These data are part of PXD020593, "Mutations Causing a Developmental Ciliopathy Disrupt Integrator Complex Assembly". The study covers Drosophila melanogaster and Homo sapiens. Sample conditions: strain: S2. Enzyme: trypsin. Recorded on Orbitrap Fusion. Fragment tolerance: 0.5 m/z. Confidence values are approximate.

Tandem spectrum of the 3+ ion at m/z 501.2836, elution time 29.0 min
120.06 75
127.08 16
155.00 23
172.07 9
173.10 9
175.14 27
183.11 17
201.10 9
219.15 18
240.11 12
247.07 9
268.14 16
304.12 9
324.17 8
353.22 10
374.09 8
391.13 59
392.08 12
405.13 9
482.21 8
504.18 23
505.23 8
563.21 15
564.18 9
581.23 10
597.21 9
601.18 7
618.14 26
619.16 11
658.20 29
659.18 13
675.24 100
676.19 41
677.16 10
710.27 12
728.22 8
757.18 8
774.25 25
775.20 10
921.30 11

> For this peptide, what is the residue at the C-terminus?
It is arginine (R).

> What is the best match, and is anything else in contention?
GPIITVFVGNISER
Reliability: very high, 99%

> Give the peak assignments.
- imm. F, 120.06
- a2+, 127.08
- b2+, 155.00
- y1+, 175.14
- a3+, 240.11
- b3+, 268.14
- y2+, 304.12
- a4+, 353.22
- y3-NH3+, 374.09
- y3+, 391.13
- y3+ iso1, 392.08
- b8-H2O++, 405.13
- b5+, 482.21
- y4+, 504.18
- y4+ iso1, 505.23
- b6-H2O+, 563.21
- b6+, 581.23
- y5-NH3+, 601.18
- y5+, 618.14
- y5+ iso1, 619.16
- y6-NH3+, 658.20
- y6-NH3+ iso1, 659.18
- y6+, 675.24
- y6+ iso1, 676.19
- b7-H2O+, 710.27
- b7+, 728.22
- y7-NH3+, 757.18
- y7+, 774.25
- y7+ iso1, 775.20
- y8+, 921.30

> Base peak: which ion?
m/z 675.24 is identified as y6+, representing the last 6 residues (GNISER), charge 1+.

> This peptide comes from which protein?
BcDNA.LD23634 (BcDNA.LD23634, Q9V3Y5, Drosophila melanogaster), residues 58 to 71.

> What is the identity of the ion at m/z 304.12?
For m/z 304.12, the assignment is y2+: the last 2 residues (ER), charge 1+.